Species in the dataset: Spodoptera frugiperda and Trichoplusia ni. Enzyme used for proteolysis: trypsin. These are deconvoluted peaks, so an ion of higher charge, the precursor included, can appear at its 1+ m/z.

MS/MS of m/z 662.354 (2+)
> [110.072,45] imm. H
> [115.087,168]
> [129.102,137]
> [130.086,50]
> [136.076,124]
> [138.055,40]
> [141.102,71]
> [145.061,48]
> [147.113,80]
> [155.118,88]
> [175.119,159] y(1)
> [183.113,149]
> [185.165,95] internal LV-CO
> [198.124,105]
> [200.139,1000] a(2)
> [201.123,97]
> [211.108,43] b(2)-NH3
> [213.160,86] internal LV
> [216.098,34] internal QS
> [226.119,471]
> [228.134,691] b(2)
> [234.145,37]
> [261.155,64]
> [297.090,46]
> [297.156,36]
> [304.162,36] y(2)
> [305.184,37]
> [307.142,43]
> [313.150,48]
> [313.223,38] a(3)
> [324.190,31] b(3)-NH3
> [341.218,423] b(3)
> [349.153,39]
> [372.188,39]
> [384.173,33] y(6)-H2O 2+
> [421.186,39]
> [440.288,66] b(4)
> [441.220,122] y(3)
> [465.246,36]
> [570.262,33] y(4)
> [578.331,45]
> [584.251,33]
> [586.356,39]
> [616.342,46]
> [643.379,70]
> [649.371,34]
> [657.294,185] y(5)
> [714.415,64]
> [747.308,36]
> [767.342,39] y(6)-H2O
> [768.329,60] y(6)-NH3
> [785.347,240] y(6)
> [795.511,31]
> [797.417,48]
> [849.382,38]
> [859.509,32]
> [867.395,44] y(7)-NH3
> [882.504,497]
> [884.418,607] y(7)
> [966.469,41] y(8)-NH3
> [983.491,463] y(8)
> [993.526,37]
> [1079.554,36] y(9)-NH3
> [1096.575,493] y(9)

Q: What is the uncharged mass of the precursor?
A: (m/z − 1.00728) × 2 = 1322.693 Da.

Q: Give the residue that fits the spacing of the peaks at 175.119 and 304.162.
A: Peak-to-peak difference 129.043; matches glutamate (E), residue mass 129.043.

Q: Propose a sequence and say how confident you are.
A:
1. NILVVQSEHER - confident, 99%

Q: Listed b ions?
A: b2, b3 and b4.